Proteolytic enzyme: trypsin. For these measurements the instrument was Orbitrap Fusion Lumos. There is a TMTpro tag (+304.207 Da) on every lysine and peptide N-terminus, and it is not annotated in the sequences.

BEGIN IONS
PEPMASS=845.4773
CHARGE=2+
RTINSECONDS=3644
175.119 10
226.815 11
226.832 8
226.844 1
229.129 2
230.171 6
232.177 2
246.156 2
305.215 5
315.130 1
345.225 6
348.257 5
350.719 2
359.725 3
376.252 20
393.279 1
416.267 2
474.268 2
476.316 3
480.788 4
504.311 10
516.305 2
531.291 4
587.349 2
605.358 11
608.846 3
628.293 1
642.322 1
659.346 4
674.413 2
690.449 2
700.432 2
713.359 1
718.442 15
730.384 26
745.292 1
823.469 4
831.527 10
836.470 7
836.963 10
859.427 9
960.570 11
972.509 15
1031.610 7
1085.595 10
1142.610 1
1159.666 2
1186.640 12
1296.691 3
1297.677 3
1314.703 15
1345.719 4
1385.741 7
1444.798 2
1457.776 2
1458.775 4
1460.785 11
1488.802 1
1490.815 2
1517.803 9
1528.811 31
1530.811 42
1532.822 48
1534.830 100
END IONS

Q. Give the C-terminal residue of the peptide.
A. R, that is, arginine.

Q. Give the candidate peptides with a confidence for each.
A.
1. AQTILEAQGEVAR [0.99]

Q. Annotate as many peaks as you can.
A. {"y1": 175.119, "y2": 246.156, "y3": 345.225, "y4": 474.268, "y5": 531.291, "y6": 659.346, "y7": 730.384, "y8": 859.427, "y9": 972.509, "y10": 1085.595, "y11": 1186.640, "y12": 1314.703, "b1": 376.252, "b2": 504.311, "b3": 605.358, "b4": 718.442, "b5": 831.527, "b6": 960.570, "b7": 1031.610, "b8": 1159.666, "b10": 1345.719, "b11": 1444.798, "y2-NH3": 229.129, "y6-NH3": 642.322, "y7-NH3": 713.359, "y12-H2O": 1296.691, "y12-NH3": 1297.677, "b3-H2O": 587.349, "b4-H2O": 700.432, "a1": 348.257, "a2": 476.316, "a4": 690.449, "precursor-H2O^2+": 836.470, "precursor-NH3^2+": 836.963, "QGE internal": 315.130, "intact tag": 305.215}

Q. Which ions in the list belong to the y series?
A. y1, y2, y3, y4, y5, y6, y7, y8, y9, y10, y11 and y12.

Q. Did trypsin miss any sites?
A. None present.

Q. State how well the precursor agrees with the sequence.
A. Theory gives m/z 845.4764; the error is then +1.1 ppm.